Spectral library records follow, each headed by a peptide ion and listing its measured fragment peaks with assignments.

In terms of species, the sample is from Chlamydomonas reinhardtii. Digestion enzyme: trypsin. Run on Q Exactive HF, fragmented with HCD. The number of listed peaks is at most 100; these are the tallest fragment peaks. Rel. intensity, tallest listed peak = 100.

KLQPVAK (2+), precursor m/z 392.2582
- 101.071 [2.4] = Imm-Q
- 101.108 [6.3] = a1
- 110.072 [3.8]
- 112.076 [1.9]
- 112.087 [3.4]
- 115.087 [1.7]
- 120.081 [1.7]
- 129.102 [100.0] = y1-H2O
- 130.086 [59.5] = y1-NH3
- 136.076 [1.5]
- 141.102 [3.0]
- 147.113 [59.2] = y1
- 147.125 [2.6]
- 149.023 [6.8]
- 156.076 [1.5]
- 157.097 [1.7]
- 157.108 [3.3]
- 157.133 [1.5]
- 169.098 [6.9]
- 169.133 [5.3]
- 171.114 [1.4]
- 175.119 [8.3]
- 181.134 [1.8]
- 195.112 [3.8]
- 197.128 [5.3]
- 197.165 [5.8]
- 200.139 [4.6] = y2-H2O
- 201.087 [2.4]
- 201.123 [1.5] = y2-NH3
- 203.607 [1.3]
- 212.139 [3.7]
- 218.150 [16.1] = y2
- 224.176 [2.1] = b2-H2O
- 225.160 [2.4] = b2-NH3
- 226.119 [2.2]
- 226.155 [3.2]
- 229.118 [2.5]
- 232.140 [4.1]
- 242.150 [7.0]
- 242.186 [3.4] = b2
- 254.160 [1.7]
- 260.197 [10.5]
- 261.175 [3.7]
- 268.165 [6.9] = internal PVA
- 269.690 [3.1]
- 279.182 [1.5]
- 280.165 [2.1]
- 286.177 [1.9]
- 298.139 [19.4]
- 300.155 [5.1]
- 307.177 [1.4]
- 317.218 [1.4] = y3
- 325.187 [1.5] = internal QPV
- 325.223 [1.7]
- 328.702 [11.9]
- 351.202 [1.5]
- 352.234 [4.3] = b3-H2O
- 353.217 [6.3] = b3-NH3
- 357.067 [2.4]
- 359.264 [4.1]
- 363.215 [1.9]
- 369.214 [8.1]
- 370.244 [6.0] = b3
- 379.191 [1.5]
- 383.203 [3.6]
- 383.745 [6.5] = parent-NH3²⁺
- 384.242 [6.9]
- 396.220 [1.6] = internal QPVA
- 397.208 [27.4]
- 408.235 [1.3]
- 409.208 [1.7]
- 414.271 [23.8] = y4
- 426.237 [3.8]
- 454.241 [8.4]
- 466.230 [1.6]
- 467.298 [1.6] = b4
- 482.297 [3.5]
- 488.305 [2.2]
- 497.282 [10.6]
- 508.270 [2.8]
- 510.292 [6.5]
- 515.328 [2.3]
- 524.320 [7.9]
- 525.279 [33.1]
- 526.293 [9.3]
- 527.288 [1.8]
- 542.327 [2.1] = y5
- 554.405 [1.7]
- 555.286 [3.3]
- 559.345 [7.9]
- 566.363 [2.7] = b5
- 593.339 [1.9]
- 610.367 [21.3]
- 620.374 [1.9] = b6-NH3
- 621.361 [2.3]
- 630.320 [1.8]
- 637.398 [2.1] = b6
- 638.365 [15.8]
- 655.412 [11.5] = y6
- 656.398 [39.7]
Reliability: 99%